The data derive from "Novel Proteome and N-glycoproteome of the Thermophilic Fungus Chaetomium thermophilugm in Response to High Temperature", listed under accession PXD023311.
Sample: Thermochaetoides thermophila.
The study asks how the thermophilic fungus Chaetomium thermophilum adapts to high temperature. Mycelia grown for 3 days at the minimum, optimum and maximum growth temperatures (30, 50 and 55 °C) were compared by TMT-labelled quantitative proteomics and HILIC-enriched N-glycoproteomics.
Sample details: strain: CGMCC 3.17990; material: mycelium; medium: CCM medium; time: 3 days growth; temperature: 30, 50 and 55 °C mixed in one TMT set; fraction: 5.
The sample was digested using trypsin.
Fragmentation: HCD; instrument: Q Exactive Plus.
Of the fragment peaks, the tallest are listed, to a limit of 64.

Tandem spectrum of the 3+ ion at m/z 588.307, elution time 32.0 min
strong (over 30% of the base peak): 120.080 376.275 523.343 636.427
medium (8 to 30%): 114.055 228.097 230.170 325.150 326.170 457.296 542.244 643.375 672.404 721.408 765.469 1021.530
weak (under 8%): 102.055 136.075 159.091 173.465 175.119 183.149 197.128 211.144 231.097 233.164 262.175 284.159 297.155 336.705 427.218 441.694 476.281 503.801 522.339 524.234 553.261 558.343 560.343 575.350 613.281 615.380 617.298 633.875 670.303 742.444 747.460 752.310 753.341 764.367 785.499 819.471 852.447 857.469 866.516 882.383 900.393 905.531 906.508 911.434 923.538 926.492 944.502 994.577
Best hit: [Acetyl]-ANPLDTDAGTELFK[TMT6plex]
P(correct): 0.99
Modified residues: acetylation on the N-terminus and a TMT 6/10/11-plex tag on K14
Formula: C75[13C]4H124N17[15N]O27
Theoretical neutral mass: 1761.8988 Da
Share of listed intensity explained: 63%
Cleavages seen: 11 of 13
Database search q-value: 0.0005
Neutral mass: 1761.899 Da
Order not fixed by the main ion series: L4-D5, T6-D7
Annotated peaks:
m/z 376.275: y1
m/z 523.343: y2
m/z 262.175: y2 2+
m/z 636.427: y3
m/z 765.469: y4
m/z 866.516: y5
m/z 923.538: y6
m/z 994.577: y7
m/z 114.055: b1
m/z 228.097: b2
m/z 325.150: b3
m/z 553.261: b5
m/z 747.460: y4-H2O
m/z 905.531: y6-H2O
m/z 906.508: y6-NH3
m/z 752.310: b7-NH3
m/z 297.155: a3
m/z 183.149: internal PL-CO
m/z 211.144: internal PL
m/z 231.097: internal TE
m/z 326.170: internal PLD
m/z 427.218: internal PLDT
m/z 542.244: internal PLDTD
m/z 613.281: internal PLDTDA
m/z 102.055: imm(E)
m/z 120.080: imm(F)
m/z 230.170: whole tag
Looks chimeric with: [TMT6plex]-GLSAYMFFANEQR [z=3] - y1 175.119, b4 558.343, y5 617.298, b5 721.408, y6 764.367, b6 852.447, y7 911.434